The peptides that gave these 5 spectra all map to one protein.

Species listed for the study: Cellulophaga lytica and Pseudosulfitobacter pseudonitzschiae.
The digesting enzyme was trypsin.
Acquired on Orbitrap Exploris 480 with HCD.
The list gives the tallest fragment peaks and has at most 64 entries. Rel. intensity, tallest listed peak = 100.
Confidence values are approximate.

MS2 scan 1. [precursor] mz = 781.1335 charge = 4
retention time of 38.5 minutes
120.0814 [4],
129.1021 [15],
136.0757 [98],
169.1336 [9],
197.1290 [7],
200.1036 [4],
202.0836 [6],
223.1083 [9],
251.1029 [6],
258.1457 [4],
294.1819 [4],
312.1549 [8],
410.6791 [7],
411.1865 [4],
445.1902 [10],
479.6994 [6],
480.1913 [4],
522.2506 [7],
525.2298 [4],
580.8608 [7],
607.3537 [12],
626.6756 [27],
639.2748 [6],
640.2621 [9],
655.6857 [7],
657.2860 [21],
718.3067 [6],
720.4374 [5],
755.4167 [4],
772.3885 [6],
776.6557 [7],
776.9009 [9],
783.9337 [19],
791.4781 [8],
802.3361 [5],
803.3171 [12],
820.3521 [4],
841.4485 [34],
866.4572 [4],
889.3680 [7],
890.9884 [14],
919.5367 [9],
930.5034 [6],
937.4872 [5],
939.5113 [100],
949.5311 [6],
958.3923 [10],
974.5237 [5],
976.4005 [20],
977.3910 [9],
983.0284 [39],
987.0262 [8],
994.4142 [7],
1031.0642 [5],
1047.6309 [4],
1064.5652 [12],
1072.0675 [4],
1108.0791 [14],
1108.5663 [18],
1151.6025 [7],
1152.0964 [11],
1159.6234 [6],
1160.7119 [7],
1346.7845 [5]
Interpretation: QAIDDNYSSYSPVDGYADLKQAIANKFK (0.99)
Ion assignments:
  120.0814 immonium F
  129.1021 y1-H2O
  136.0757 immonium Y
  169.1336 internal PV-CO
  197.1290 internal PV
  200.1036 b2
  223.1083 internal YS-CO
  251.1029 internal YS
  294.1819 y2
  312.1549 internal PVD
  411.1865 b4-NH3
  525.2298 b5-H2O
  580.8608 y10++
  607.3537 y5
  626.6756 y17+++
  639.2748 b6-H2O
  640.2621 b6-NH3
  655.6857 y18+++
  657.2860 b6
  720.4374 y6
  755.4167 y13++
  783.9337 y14++
  791.4781 y7
  802.3361 b7-H2O
  803.3171 b7-NH3
  820.3521 b7
  841.4485 y15++
  889.3680 b8-H2O
  890.9884 y16++
  919.5367 y8
  930.5034 y17-H2O++
  939.5113 y17++
  974.5237 y18-NH3++
  976.4005 b9-H2O
  977.3910 b9-NH3
  983.0284 y18++
  994.4142 b9
  1047.6309 y9
  1064.5652 y19++
  1108.0791 y20++
  1151.6025 y21++
  1152.0964 y21++ isotope
  1160.7119 y10
  1346.7845 y12

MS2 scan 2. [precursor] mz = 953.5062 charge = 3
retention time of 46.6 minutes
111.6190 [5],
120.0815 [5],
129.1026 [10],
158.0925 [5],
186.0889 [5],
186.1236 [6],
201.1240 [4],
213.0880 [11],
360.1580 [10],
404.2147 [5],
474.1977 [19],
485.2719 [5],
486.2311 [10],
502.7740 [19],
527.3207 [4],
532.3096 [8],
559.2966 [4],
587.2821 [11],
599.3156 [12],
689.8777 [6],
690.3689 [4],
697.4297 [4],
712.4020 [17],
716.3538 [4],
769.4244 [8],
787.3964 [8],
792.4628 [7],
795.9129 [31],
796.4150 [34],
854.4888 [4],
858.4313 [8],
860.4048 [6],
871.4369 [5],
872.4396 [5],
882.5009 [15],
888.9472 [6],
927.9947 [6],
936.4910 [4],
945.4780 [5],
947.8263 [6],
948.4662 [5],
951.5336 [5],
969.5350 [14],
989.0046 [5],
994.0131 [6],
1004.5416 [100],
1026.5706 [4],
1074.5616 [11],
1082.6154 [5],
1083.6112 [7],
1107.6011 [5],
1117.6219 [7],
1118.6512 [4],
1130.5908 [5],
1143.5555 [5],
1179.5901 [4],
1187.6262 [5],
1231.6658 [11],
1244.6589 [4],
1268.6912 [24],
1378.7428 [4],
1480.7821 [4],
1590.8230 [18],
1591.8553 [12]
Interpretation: NAGKDIIGLSLGEPDFNIPDFIKDAAK (0.99)
Ion assignments:
  120.0815 immonium F
  129.1026 y1-H2O
  158.0925 a2
  186.0889 b2
  186.1236 internal GK
  201.1240 y2-NH3
  213.0880 internal PD
  360.1580 internal PDF
  404.2147 y4
  474.1977 internal PDFN
  485.2719 b10++
  486.2311 b5
  502.7740 y9++
  532.3096 y5
  587.2821 internal PDFNI
  599.3156 b6
  689.8777 y12++
  712.4020 b7
  769.4244 b8
  787.3964 y14-NH3++
  792.4628 y7
  795.9129 y14++
  796.4150 y14++ isotope
  871.4369 b17++
  882.5009 b9
  888.9472 y16++
  927.9947 b18++
  936.4910 y17-H2O++
  945.4780 y17++
  947.8263 precursor-NH3+++
  951.5336 b10-H2O
  969.5350 b10
  989.0046 y18++
  1004.5416 y9
  1082.6154 b11
  1117.6219 y10
  1130.5908 y21++
  1231.6658 y11
  1244.6589 y23++
  1268.6912 b13
  1378.7428 y12
  1480.7821 b15
  1590.8230 y14

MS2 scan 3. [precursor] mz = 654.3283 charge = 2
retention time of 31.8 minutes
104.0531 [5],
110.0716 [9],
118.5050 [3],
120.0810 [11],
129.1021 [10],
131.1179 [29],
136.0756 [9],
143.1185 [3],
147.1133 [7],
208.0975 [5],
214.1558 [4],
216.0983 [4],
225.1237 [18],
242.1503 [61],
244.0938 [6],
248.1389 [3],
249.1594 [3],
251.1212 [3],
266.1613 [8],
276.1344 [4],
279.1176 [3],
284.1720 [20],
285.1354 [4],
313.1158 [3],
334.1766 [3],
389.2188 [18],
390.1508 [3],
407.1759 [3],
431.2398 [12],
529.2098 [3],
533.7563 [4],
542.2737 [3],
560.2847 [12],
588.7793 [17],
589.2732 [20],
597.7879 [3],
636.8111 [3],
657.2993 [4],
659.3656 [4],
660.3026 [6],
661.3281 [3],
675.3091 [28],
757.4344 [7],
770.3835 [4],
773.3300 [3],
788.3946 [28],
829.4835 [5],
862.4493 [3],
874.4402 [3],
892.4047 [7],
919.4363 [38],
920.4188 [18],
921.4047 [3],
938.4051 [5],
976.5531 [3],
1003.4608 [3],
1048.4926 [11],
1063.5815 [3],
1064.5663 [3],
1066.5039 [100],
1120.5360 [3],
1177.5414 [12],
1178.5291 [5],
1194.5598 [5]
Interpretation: IQFMIDEFHK (0.99)
Ion assignments:
  104.0531 immonium M
  110.0716 immonium H
  120.0810 immonium F
  129.1021 y1-H2O
  147.1133 y1
  214.1558 a2
  225.1237 b2-NH3
  242.1503 b2
  248.1389 internal QF-CO
  251.1212 internal FM-CO
  266.1613 y2-H2O
  276.1344 internal QF
  279.1176 internal FM
  284.1720 y2
  285.1354 internal FH
  389.2188 b3
  407.1759 internal QFM
  431.2398 y3
  533.7563 y8++
  542.2737 y4-H2O
  560.2847 y4
  588.7793 y9-H2O++
  589.2732 y9-NH3++
  597.7879 y9++
  657.2993 y5-H2O
  675.3091 y5
  770.3835 y6-H2O
  788.3946 y6
  919.4363 y7
  1048.4926 y8-H2O
  1066.5039 y8
  1177.5414 y9-NH3
  1194.5598 y9

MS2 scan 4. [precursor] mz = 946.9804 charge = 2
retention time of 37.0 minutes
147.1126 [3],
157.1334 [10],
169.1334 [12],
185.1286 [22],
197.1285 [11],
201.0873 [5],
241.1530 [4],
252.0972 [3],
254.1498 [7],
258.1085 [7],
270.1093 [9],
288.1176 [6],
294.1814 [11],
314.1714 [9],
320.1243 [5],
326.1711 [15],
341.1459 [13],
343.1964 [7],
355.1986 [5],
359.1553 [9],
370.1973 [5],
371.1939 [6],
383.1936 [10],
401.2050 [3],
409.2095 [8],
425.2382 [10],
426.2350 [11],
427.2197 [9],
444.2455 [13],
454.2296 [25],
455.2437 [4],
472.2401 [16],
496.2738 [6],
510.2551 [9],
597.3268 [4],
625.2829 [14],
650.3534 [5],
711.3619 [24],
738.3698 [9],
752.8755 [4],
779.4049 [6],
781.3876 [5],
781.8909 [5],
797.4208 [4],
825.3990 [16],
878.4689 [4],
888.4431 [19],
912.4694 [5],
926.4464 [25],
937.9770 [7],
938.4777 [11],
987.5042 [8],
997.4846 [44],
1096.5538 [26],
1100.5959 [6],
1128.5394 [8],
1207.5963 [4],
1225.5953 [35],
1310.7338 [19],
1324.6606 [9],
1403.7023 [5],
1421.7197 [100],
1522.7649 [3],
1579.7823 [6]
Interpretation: LAEGTPVEVATSIDTDFK (0.99)
Ion assignments:
  147.1126 y1
  157.1334 a2
  169.1334 internal PV-CO
  185.1286 b2
  197.1285 internal PV
  201.0873 internal AE
  258.1085 internal AEG
  270.1093 internal EGT-H2O
  288.1176 internal EGT
  294.1814 y2
  314.1714 b3
  326.1711 internal PVE
  343.1964 a4
  355.1986 internal GTPV
  359.1553 internal AEGT
  371.1939 b4
  401.2050 internal EVAT
  409.2095 y3
  425.2382 internal PVEV
  427.2197 internal TPVE
  444.2455 a5
  454.2296 b5-H2O
  472.2401 b5
  496.2738 internal PVEVA
  510.2551 y4
  597.3268 internal PVEVAT
  625.2829 y5
  650.3534 b7-H2O
  711.3619 y13++
  738.3698 y6
  752.8755 y14-H2O++
  781.3876 y15-H2O++
  781.8909 y15-NH3++
  825.3990 y7
  878.4689 b9-H2O
  926.4464 y8
  937.9770 precursor-H2O++
  938.4777 precursor-H2O++ isotope
  997.4846 y9
  1096.5538 y10
  1225.5953 y11
  1324.6606 y12
  1403.7023 y13-H2O
  1421.7197 y13
  1522.7649 y14
  1579.7823 y15

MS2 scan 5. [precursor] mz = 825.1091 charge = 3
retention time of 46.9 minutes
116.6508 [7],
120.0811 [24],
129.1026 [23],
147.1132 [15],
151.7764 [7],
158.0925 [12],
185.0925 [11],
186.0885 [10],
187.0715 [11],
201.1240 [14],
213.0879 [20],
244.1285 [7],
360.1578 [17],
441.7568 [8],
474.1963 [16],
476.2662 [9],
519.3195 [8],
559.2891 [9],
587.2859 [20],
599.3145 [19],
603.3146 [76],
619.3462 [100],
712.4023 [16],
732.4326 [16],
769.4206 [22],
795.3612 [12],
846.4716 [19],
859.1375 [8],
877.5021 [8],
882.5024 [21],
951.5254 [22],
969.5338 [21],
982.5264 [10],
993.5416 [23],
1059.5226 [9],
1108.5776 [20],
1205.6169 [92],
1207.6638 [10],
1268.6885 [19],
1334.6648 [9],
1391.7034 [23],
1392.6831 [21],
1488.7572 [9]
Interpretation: NAGKDIIGLSLGEPDFNIPDFIK (0.99)
Ion assignments:
  120.0811 immonium F
  129.1026 y1-H2O
  147.1132 y1
  158.0925 a2
  185.0925 internal PD-CO
  186.0885 b2
  187.0715 internal GE
  201.1240 internal LS
  213.0879 internal PD
  244.1285 internal KD
  360.1578 internal PDF
  441.7568 b9++
  474.1963 internal PDFN
  476.2662 b10-H2O++
  587.2859 internal PDFNI
  599.3145 b6
  603.3146 y10++
  619.3462 y5
  712.4023 b7
  732.4326 y6
  769.4206 b8
  846.4716 y7
  882.5024 b9
  951.5254 b10-H2O
  969.5338 b10
  993.5416 y8
  1108.5776 y9
  1205.6169 y10
  1268.6885 b13
  1334.6648 y11
  1391.7034 y12

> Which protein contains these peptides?
Aminotransferase (Celly_0638, F0RB71, Cellulophaga lytica).

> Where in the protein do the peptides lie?
NAGKDIIGLSLGEPDFNIPDFIK (29-51), NAGKDIIGLSLGEPDFNIPDFIKDAAK (29-55), QAIDDNYSSYSPVDGYADLKQAIANKFK (56-83), LAEGTPVEVATSIDTDFK (135-152), IQFMIDEFHK (290-299).

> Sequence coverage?
The peptides include 83 of the 394 residues of the protein (21%).